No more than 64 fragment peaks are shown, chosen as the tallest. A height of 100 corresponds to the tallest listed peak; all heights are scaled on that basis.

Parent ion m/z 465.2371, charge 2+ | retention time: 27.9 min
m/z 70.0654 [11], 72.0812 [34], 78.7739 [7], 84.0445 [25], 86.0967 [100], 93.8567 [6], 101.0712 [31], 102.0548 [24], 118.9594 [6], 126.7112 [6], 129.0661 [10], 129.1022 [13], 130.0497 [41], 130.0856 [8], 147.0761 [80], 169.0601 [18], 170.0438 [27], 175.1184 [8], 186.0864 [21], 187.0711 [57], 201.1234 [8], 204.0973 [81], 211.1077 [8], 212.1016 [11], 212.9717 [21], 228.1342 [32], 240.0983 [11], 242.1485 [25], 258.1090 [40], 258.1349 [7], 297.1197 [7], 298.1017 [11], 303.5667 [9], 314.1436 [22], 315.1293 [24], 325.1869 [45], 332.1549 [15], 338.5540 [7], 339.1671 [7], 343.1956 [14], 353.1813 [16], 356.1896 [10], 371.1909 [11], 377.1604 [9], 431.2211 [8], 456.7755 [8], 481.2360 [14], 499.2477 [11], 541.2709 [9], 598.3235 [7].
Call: EGAIQVQGQ
Certainty: high
Molecular formula: C38H64N12O15
Mass error: -1.9 ppm
Explained intensity: 75%
Bonds covered: 7 of 8
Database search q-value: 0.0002
Protein's organism: Bos taurus
Residues whose order the peaks leave open: E1-G2
Matched peaks:
- imm. V, 72.0812
- imm. E-18, 84.0445
- imm. L/I, 86.0967
- imm. Q, 101.0712
- a1, 102.0548
- y1-18, 129.0661
- y1-17, 130.0497
- y1, 147.0761
- b2-18, 169.0601
- y2-18, 186.0864
- b2, 187.0711
- y2, 204.0973
- int. QV, 228.1342
- b3-18, 240.0983
- int. IQ, 242.1485
- b3, 258.1090
- y3-18, 314.1436
- y3-17, 315.1293
- y3, 332.1549
- a4, 343.1956
- b4-18, 353.1813
- int. QVQ, 356.1896
- b4, 371.1909
- y4, 431.2211
- b5-18, 481.2360
- b5, 499.2477
- b6, 598.3235

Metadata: Organism: Bos taurus. The sample: strain: German Holstein; material: kidney cortex and medulla; medium: total mixed ration, 15% crude protein. Enzyme: trypsin. The spectra were recorded on Q Exactive HF.